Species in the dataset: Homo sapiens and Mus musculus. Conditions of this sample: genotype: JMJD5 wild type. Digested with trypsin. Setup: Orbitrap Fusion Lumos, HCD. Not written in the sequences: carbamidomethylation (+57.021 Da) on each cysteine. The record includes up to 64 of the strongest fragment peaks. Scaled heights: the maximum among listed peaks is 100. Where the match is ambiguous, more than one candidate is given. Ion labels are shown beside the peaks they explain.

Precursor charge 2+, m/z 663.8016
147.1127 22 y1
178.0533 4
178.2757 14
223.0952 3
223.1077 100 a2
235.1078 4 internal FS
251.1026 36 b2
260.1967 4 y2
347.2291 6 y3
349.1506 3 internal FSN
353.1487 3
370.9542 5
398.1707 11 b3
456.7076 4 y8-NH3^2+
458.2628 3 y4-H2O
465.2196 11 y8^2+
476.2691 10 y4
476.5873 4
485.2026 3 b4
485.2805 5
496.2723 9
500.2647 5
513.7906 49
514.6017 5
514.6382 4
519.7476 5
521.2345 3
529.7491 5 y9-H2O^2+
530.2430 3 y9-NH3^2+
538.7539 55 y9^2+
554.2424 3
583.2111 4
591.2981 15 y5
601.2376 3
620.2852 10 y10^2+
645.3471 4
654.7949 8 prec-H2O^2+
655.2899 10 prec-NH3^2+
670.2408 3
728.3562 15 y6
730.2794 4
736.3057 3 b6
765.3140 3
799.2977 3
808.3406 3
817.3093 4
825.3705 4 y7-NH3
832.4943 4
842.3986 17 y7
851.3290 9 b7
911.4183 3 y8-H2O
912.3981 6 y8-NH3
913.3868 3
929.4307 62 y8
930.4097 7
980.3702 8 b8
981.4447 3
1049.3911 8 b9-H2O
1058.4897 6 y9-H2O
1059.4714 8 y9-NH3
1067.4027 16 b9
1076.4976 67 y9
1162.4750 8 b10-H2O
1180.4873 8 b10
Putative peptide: SYFSNHDESLK
Reliability: confident
Modified residues: none | Precursor error: -0.1 ppm | Species: Homo sapiens | Precursor neutral mass: 1325.589 Da | Residues the ladder does not order: none